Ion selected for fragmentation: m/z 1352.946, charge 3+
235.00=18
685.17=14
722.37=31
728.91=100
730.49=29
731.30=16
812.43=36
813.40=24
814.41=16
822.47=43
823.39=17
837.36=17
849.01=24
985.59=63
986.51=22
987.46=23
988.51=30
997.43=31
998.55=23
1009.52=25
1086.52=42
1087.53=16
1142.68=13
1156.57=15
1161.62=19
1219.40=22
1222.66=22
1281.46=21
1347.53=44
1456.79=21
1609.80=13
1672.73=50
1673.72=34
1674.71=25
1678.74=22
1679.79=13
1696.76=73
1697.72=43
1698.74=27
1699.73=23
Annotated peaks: -
Candidates, best first: none found

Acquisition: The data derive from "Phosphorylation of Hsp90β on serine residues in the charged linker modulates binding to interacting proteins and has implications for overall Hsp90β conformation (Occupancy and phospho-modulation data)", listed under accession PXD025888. Biological source: Homo sapiens. Measurements were performed with Orbitrap Fusion as the instrument. Fragment masses are of low resolution, good to about 0.5 m/z.